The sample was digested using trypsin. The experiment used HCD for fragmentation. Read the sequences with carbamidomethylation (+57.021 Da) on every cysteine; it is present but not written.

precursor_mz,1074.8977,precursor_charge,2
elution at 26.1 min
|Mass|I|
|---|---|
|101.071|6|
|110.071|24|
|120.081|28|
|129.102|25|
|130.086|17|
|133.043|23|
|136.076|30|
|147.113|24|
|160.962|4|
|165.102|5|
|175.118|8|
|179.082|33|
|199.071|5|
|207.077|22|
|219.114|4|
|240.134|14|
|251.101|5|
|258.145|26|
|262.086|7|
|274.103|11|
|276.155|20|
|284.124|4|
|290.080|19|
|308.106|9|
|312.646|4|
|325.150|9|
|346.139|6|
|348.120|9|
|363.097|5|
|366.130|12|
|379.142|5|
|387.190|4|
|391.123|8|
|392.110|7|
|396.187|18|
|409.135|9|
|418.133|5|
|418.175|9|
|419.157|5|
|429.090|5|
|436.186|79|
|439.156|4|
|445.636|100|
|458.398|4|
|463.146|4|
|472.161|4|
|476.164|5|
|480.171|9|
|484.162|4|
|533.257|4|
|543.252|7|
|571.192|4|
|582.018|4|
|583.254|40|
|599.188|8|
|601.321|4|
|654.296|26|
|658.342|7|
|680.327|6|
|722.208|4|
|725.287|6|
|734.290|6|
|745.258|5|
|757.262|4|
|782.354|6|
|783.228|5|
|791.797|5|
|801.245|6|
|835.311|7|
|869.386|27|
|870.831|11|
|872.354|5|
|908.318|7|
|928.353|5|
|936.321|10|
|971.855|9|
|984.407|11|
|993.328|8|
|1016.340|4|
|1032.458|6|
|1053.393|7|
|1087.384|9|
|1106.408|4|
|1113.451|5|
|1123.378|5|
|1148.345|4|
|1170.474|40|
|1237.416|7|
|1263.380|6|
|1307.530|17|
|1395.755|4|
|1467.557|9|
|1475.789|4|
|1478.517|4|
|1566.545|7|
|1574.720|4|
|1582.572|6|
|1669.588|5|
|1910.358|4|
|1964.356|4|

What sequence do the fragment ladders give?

Taking the precursor at m/z 1074.8977 with its charge of 2+, we get a neutral mass of 2147.781 Da.

y series, C-terminal end first, starting from the mass of water plus a proton (19.018):
y1 147.113: +128.095 = K
y2 276.155: +129.042 = E
y3 436.186: +160.031 = C(+57.02)
y4 583.254: +147.068 = F
y5 654.296: +71.042 = A
y6 782.354: +128.058 = Q
y7 869.386: +87.032 = S
y8 984.407: +115.021 = D
y9 1113.451: +129.044 = E
y10 1170.474: +57.023 = G
y11 1307.530: +137.056 = H
y12 1467.557: +160.027 = C(+57.02)
y13 1582.572: +115.015 = D
Subtracting the last y ion from MH+: 566.22 = unidentified residues

b ions in order from the N-terminus, measured from a proton (1.007):
b1 207.077: +206.070 = Y with the terminal +43.01
b3 409.135: +202.058 = possibly A + M, or D + S
b4 480.171: +71.036 = A
b ion 1566.545: +1086.374 = unidentified residues

The complement of y 1582.572 lies 87.05 from b 480.171: S

That gives (+43.01)-Y(202.058 Da)ASDCHGEDSQAFCEK; these steps do not settle the rest.

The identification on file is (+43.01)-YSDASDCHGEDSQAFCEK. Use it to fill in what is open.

Gap 202.058 -> SD (202.059)
Its calculated mass is 2147.780 Da, and the precursor gives 2147.781.

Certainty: 99%
Labelled peaks: 436.186 is y3; 583.254 is y4; 1170.474 is y10; 179.082 is a1; 136.076 is Imm-Y; 120.081 is Imm-F; 869.386 is y7; 654.296 is y5; 258.145 is y2-H2O; 129.102 is y1-H2O; 110.071 is Imm-H; 147.113 is y1; 133.043 is Imm-C(cam); 207.077 is b1; 276.155 is y2; 290.080 is internal-CE; 1307.530 is y11; 130.086 is y1-NH3; 274.103 is internal-SDA; 984.407 is y8; 870.831 is y15²⁺; 409.135 is b3; 308.106 is internal-FC; 418.175 is y3-H2O; 1467.557 is y12; 480.171 is b4; 971.855 is y17²⁺; 993.328 is b17-NH3²⁺; 391.123 is b3-H2O; 262.086 is internal-CE-CO; 835.311 is y14²⁺; 1566.545 is b14; 734.290 is y12²⁺; 1582.572 is y13; 782.354 is y6; 725.287 is y12-H2O²⁺; 101.071 is Imm-Q; 928.353 is y16²⁺; 379.142 is internal-AFC; 363.097 is internal-SDC; 1113.451 is y9; 791.797 is y13²⁺; 419.157 is y3-NH3; 484.162 is internal-CHGE; 219.114 is internal-AF; 439.156 is internal-HGED